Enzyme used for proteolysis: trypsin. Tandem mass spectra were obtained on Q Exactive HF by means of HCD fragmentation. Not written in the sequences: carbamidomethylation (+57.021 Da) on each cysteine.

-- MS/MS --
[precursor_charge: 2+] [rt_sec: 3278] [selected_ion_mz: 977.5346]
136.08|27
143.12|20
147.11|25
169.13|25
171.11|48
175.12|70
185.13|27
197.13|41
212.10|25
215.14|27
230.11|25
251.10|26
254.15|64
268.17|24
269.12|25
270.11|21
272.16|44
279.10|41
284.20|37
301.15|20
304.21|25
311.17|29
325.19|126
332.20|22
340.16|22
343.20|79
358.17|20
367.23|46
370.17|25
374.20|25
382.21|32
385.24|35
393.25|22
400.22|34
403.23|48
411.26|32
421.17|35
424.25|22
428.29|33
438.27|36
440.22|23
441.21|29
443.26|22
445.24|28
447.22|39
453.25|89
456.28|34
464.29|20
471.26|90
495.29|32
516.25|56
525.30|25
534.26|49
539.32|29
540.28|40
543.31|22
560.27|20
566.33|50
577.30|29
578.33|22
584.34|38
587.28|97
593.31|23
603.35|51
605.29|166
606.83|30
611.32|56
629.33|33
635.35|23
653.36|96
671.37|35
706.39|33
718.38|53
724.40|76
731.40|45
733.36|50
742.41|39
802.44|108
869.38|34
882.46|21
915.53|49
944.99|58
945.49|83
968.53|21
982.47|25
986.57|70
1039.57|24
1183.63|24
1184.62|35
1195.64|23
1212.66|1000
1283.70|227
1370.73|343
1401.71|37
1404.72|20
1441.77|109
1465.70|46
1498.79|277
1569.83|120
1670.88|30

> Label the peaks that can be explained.
- 175.12: y1 +R
- 403.23: y3 +VE
- 603.35: y5 +SI
- 731.40: y6 +Q
- 802.44: y7 +A
- 915.53: y8 +L
- 986.57: y9 +A
- 1212.66: y11 +PE
- 606.83: y11²⁺
- 1283.70: y12 +A
- 1370.73: y13 +S
- 1441.77: y14 +A
- 1498.79: y15 +G
- 1569.83: y16 +A
- 1670.88: y17 +T
- 171.11: b2 +IG
- 284.20: b3 +L
- 385.24: b4 +T
- 456.28: b5 +A
- 584.34: b7 +GA
- 671.37: b8 +S
- 742.41: b9 +A
- 1195.64: y11-NH3
- 367.23: b4-H2O
- 438.27: b5-H2O
- 495.29: b6-H2O
- 566.33: b7-H2O
- 653.36: b8-H2O
- 724.40: b9-H2O
- 143.12: a2
- 428.29: a5
- 968.53: parent-H2O²⁺
- 185.13: internal AL
- 197.13: internal LT-H2O
- 212.10: internal TAG-H2O
- 215.14: internal LT
- 230.11: internal TAG
- 254.15: internal GLT-H2O
- 272.16: internal GLT
- 301.15: internal TAGA
- 343.20: internal GLTA
- 400.22: internal LAQS

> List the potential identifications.
IGLTAGASAPEALAQSIVER
Confidence: confident